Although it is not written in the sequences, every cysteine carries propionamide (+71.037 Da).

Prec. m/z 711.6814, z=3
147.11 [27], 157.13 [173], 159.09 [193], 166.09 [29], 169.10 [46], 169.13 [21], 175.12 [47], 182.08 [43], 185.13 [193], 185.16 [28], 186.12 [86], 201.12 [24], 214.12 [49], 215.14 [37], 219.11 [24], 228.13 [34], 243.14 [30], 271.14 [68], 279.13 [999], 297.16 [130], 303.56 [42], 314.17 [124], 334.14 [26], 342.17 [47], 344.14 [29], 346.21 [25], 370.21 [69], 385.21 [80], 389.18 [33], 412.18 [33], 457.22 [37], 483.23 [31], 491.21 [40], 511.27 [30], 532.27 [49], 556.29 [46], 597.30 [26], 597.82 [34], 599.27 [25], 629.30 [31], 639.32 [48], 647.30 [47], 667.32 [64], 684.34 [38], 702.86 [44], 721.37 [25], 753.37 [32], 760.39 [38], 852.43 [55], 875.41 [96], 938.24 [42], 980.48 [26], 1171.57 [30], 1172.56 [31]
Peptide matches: {"ALEAFDLDPAQWGVNVQPY": 0.99}
Modifications: none | Calculated mass: 2132.0215 Da | Precursor mass error: +0.4 ppm | Matched intensity: 78% | Bonds covered: 10 of 18 | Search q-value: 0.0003 | Protein's organism: Bos taurus | Neutral mass: 2132.022 Da | Specificity: one end was not made by the enzyme | Order taken from the database: A1-L2, P9-Q11, W12-Q17
Ions assigned: a2 = 157.13 | imm(W) = 159.09 | int(PA) = 169.10 | y1 = 182.08 | b2 = 185.13 | int(VN-CO) = 186.12 | int(VN) = 214.12 | int(LE-CO) = 215.14 | int(AF) = 219.11 | int(VQ) = 228.13 | int(LE) = 243.14 | int(GVN) = 271.14 | y2 = 279.13 | int(PAQ) = 297.16 | b3 = 314.17 | int(AFD) = 334.14 | int(DLD) = 344.14 | int(GVNV) = 370.21 | b4 = 385.21 | y3-H2O = 389.18 | int(DPAQ) = 412.18 | int(WGVN) = 457.22 | int(PAQW) = 483.23 | int(FDLD) = 491.21 | b5 = 532.27 | b6-H2O = 629.30 | b6 = 647.30 | b7 = 760.39 | b8 = 875.41 | b11 = 1171.57 | b11 13C = 1172.56

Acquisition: The material is from Bos taurus. The sample: strain: German Holstein; material: kidney cortex and medulla; medium: total mixed ration, 15% crude protein. Proteolytic enzyme: trypsin. Acquired on Q Exactive HF.